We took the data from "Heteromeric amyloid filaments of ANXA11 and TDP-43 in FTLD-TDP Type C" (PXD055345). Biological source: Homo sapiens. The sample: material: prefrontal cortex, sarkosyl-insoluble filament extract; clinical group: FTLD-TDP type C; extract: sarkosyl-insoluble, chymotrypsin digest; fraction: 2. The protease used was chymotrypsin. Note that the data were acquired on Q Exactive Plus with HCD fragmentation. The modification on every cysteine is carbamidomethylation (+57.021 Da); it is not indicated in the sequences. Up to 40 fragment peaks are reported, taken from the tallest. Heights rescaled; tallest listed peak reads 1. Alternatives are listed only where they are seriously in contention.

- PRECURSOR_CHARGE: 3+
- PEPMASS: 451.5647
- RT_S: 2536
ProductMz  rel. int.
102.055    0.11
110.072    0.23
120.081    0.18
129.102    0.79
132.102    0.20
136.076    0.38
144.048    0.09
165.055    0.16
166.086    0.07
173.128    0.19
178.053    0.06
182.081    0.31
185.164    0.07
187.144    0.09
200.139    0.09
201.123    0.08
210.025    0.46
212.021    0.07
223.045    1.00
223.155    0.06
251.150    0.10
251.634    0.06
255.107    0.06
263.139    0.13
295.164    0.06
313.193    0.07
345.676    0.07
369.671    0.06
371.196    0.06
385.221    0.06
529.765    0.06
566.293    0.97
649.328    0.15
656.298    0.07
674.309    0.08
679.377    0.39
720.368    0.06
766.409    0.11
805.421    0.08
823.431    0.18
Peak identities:
m/z 182.081: y1
m/z 295.164: y2
m/z 566.293: y4
m/z 679.377: y5
m/z 766.409: y6
m/z 823.431: y7
m/z 200.139: b2
m/z 674.309: b7
m/z 529.765: b10++
m/z 805.421: y7-H2O
m/z 656.298: b7-H2O
m/z 385.221: int LDR
m/z 102.055: imm. E
m/z 136.076: imm. Y
Likeliest peptide: AKNSEGSLDRLY
ID confidence: near certain
Other contenders: none
Modified residues: none
Elemental formula: C57H93N17O21
Theoretical neutral mass: 1351.6732 Da
Precursor error: -0.7 ppm
Explained intensity: 39%
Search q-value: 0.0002
Organism: Homo sapiens
Observed mass: 1351.672 Da
Residues whose order the peaks leave open: A1-K2, N3-E5, D9-R10